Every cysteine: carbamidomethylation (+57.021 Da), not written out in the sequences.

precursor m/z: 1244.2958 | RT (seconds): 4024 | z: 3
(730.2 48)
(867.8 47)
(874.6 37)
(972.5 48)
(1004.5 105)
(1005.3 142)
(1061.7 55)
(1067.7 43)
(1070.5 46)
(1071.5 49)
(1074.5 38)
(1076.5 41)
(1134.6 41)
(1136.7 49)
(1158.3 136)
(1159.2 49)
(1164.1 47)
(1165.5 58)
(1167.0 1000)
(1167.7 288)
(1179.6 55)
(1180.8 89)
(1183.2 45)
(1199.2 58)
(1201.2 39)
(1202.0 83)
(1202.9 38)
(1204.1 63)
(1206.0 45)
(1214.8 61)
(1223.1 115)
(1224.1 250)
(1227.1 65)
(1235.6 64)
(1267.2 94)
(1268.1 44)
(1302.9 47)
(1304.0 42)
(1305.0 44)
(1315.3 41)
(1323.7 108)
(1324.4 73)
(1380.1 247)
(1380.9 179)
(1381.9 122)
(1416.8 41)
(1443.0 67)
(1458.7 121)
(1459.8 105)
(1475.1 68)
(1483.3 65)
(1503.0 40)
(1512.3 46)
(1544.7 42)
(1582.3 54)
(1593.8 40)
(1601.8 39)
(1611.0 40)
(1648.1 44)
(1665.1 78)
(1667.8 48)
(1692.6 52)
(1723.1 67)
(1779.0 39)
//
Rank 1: TVEAELDTILLSIPN[Deamidated]IPHESVPVGETEDDNVEVR
How sure: tentative
Also possible: TVEAELDTILLSIPNIPHESVPVGETEDDN[Deamidated]VEVR, speculative
The site of the modification is ambiguous.
Ion assignments (best match): 972.5 [b9], 1004.5 [y18++], 1076.5 [y9], 1158.3 [y21-H2O++ or y21-NH3++], 1167.0 [y21++], 1180.8 [b11-H2O], 1267.2 [y23++], 1323.7 [y24++], 1380.1 [y25++], 1458.7 [y13], 1459.8 [y13 isotope], 1544.7 [y28++], 1611.0 [b15], 1779.0 [b33++]

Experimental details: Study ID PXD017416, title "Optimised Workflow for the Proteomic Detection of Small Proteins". The sample material stems from Bacillus subtilis subsp. subtilis str. 168. Sample details: strain: 168 trp+; material: cells (intracellular proteins); extract: Arg-C digest; method: LTQ Orbitrap Elite, CID. The fragmentation method was CID. The fragment scans are low resolution (about ±0.5 m/z).